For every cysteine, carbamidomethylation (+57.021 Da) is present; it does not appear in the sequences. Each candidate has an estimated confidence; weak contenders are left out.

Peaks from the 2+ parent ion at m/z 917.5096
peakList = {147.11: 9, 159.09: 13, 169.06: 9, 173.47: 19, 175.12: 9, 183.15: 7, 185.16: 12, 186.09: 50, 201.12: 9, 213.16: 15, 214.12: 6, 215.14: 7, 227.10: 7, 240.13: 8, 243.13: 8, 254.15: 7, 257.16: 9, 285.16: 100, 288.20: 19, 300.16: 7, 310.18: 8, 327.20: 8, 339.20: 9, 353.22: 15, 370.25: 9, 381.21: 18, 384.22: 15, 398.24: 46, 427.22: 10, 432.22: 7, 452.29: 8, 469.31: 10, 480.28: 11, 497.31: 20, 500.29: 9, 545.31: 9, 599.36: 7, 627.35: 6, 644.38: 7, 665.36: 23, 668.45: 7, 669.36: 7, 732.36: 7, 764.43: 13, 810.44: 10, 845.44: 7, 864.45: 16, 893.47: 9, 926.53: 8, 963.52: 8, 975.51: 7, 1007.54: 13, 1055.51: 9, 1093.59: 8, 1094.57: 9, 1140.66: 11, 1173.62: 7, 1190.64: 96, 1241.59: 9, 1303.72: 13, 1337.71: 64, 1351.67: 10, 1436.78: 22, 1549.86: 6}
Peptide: ANVLVFPSLEVGNIAYK
Reliability: 0.99
Modifications: none
Calculated mass: 1833.0036 Da
Precursor error: +0.6 ppm
Share of listed intensity explained: 68%
Observed mass: 1833.005 Da
Stretches of unproven order: A1-N2, S8-L9, G12-I14
Interpreted peaks:
| m/z | ion |
|---|---|
| 285.16 | b3 |
| 1190.64 | y11 |
| 1337.71 | y12 |
| 186.09 | b2 |
| 398.24 | b4 |
| 665.36 | y6 |
| 1436.78 | y13 |
| 497.31 | b5 |
| 381.21 | y3 |
| 213.16 | int VL |
| 384.22 | int VGNI |
| 764.43 | y7 |
| 185.16 | int VL-28 |
| 480.28 | b5-17 |
| 427.22 | int PSLE |
| 469.31 | a5 |
| 147.11 | y1 |
| 893.47 | y8 |
| 257.16 | a3 |
| 201.12 | int SL |
| 169.06 | b2-17 |
| 370.25 | a4 |
| 310.18 | y2 |
| 243.13 | int LE |
| 327.20 | int NVL |
| 1093.59 | y10 |
| 644.38 | b6 |
| 1173.62 | y11-17 |
| 215.14 | int LE-28 |
| 669.36 | y12^2+ |
| 627.35 | b6-17 |
| 1549.86 | y14 |
| 214.12 | int NV |

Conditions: The sample: organism: mouse gut microbiome with Escherichia coli spike-in; material: feces peptides spiked with E. coli peptides; treatment: 13C-labeled E. coli peptide spike-in; dose: 2 atom% 13C. The sample was digested using trypsin. Fragmentation was carried out by HCD, with Orbitrap Fusion as the instrument.